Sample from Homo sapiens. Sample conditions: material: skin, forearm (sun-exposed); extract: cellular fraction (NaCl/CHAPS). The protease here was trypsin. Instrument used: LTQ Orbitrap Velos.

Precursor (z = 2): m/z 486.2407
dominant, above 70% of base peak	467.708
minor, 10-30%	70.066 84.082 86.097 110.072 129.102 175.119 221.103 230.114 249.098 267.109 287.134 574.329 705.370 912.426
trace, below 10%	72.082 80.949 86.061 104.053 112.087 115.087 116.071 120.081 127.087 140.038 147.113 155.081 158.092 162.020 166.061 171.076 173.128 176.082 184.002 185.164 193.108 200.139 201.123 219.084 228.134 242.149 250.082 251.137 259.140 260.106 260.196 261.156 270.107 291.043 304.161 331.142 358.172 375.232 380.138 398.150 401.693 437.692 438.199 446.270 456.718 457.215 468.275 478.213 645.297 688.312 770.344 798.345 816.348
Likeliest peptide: EHMQAVTR [99%]
Precursor error: +1.4 ppm; Matched intensity: 29%; Bond coverage: 5 of 7; Protein: V-type proton ATPase subunit B, kidney isoform (ATP6V1B1, P15313); Protein positions: 24-31; Precursor neutral mass: 970.467 Da; Residues whose order the peaks leave open: E1-H2, V6-T7
Ion assignments:
175.12 y1
249.10 b2-18
110.07 Imm-H
705.37 y6
267.11 b2
574.33 y5
112.09 Imm-R-17
72.08 Imm-V
158.09 y1-17
331.14 int MQA
446.27 y4
259.14 y2-17
398.15 b3
104.05 Imm-M
375.23 y3
380.14 b3-18